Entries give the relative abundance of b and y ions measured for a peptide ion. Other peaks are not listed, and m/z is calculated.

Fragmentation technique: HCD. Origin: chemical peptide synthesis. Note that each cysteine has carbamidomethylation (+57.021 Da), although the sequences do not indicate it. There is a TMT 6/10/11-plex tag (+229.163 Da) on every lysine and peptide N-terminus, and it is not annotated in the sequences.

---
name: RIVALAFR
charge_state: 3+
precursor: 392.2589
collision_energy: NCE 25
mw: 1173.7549
mz: [175.12,193.64,197.12,250.18,253.66,299.72,322.19,335.23,391.78,393.22,427.29,500.83,506.31,577.35,598.42,669.46,676.41,782.54,789.50,853.58]
RelativeIntensity: [45,32,3,8,6,9,14,16,34,58,100,54,52,64,1,4,17,6,13,23]
ion: ["y1","b1(2+)","y3(2+)","b2(2+)","y4(2+)","b3(2+)","y2","b4(2+)","b5(2+)","y3","b6(2+)","b7(2+)","y4","y5","b3","b4","y6","b5","y7","b6"]

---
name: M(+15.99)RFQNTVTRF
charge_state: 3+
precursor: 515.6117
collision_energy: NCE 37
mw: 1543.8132
mz: [166.09,322.19,377.21,423.24,512.27,522.30,561.80,584.81,612.32,623.35,737.39,865.45,1012.52]
RelativeIntensity: [29,14,6,71,23,74,9,100,78,66,64,39,28]
ion: ["y1","y2","b1","y3","b6(2+)","y4","b7(2+)","y9(2+)","b8(2+)","y5","y6","y7","y8"]

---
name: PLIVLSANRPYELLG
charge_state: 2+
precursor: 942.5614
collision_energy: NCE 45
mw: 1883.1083
mz: [189.12,327.22,440.31,553.39,652.46,691.37,765.54,847.47,852.58,961.51,1032.55,1037.66,1119.58,1232.66,1331.73,1444.82]
RelativeIntensity: [4,9,100,67,44,3,15,3,8,3,2,3,4,4,5,3]
ion: ["y2","b1","b2","b3","b4","y6","b5","y7","b6","y8","y9","b8","y10","y11","y12","y13"]

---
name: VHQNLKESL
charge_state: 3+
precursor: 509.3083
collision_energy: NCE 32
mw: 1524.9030
mz: [110.07,132.10,219.13,233.65,297.68,329.24,348.18,354.70,411.25,466.30,530.81,589.87,594.36,599.34,654.40,697.91,705.43,708.40,818.52,821.48,932.56,1060.62]
RelativeIntensity: [6,7,8,13,52,20,2,100,21,80,4,19,8,1,7,2,38,6,15,1,15,1]
ion: ["imm(H)","y1","y2","b2(2+)","b3(2+)","b1","y3","b4(2+)","b5(2+)","b2","y7(2+)","b6(2+)","b3","y8(2+)","b7(2+)","b8(2+)","y4","b4","y5","b5","y6","y7"]

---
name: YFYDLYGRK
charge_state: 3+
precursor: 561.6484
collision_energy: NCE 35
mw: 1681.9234
mz: [266.69,295.20,376.28,376.73,393.23,433.28,490.79,540.30,589.40,645.86,654.33,703.37,752.46,818.39,865.55,931.48,980.57,1094.54,1143.64,1151.56,1290.70]
RelativeIntensity: [2,2,20,3,13,100,2,9,2,12,3,6,2,80,2,15,2,2,2,2,2]
ion: ["y2(2+)","y3(2+)","y1","y4(2+)","b1","y5(2+)","y6(2+)","b2","y3","y8(2+)","b8(2+)","b3","y4","b4","y5","b5","y6","b6","y7","b7","y8"]

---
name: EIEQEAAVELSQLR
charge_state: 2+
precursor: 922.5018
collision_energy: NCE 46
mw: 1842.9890
mz: [175.12,288.20,359.21,416.26,472.30,503.29,601.34,616.38,729.40,745.42,844.49,858.44,915.53,929.48,986.56,1000.51,1099.58,1115.61,1228.63,1243.66,1372.71,1485.79]
RelativeIntensity: [47,9,100,5,29,6,36,14,23,3,2,25,2,18,5,13,2,2,1,2,1,1]
ion: ["y1","y2","b1","y3","b2","y4","b3","y5","b4","y6","y7","b5","y8","b6","y9","b7","b8","y10","b9","y11","y12","y13"]

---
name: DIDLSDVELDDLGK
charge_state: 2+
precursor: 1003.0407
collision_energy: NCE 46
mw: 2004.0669
mz: [345.20,376.28,433.30,458.28,546.38,573.31,661.41,686.39,773.42,776.44,888.45,987.52,1116.56]
RelativeIntensity: [100,17,22,16,19,92,7,9,6,2,30,3,2]
ion: ["b1","y1","y2","b2","y3","b3","y4","b4","b5","y5","b6","b7","b8"]

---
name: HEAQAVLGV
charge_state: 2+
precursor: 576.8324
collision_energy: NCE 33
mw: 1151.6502
mz: [118.09,175.11,288.19,348.19,367.23,383.71,433.24,489.78,496.27,518.29,567.31,695.37,766.40,865.47,978.56]
RelativeIntensity: [2,5,6,38,1,100,20,2,2,2,3,5,18,18,2]
ion: ["y1","y2","y3","b4(2+)","b1","b5(2+)","b6(2+)","b7(2+)","b2","b8(2+)","b3","b4","b5","b6","b7"]

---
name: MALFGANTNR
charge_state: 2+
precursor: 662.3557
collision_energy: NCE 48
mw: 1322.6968
mz: [175.12,289.16,361.21,432.25,504.25,545.33,575.29,632.31,692.40,749.42,779.38,820.46,892.46,934.50,963.50]
RelativeIntensity: [61,13,83,100,5,72,4,9,19,38,6,9,4,3,6]
ion: ["y1","y2","b1","b2","y4","b3","y5","y6","b4","b5","y7","b6","y8","b7","y9"]

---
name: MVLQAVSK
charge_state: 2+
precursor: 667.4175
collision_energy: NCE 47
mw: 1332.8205
mz: [361.21,376.28,460.28,463.31,562.38,573.36,633.41,701.42,761.47,772.46,871.53,874.56]
RelativeIntensity: [100,16,49,24,8,20,8,21,3,9,1,2]
ion: ["b1","y1","b2","y2","y3","b3","y4","b4","y5","b5","b6","y6"]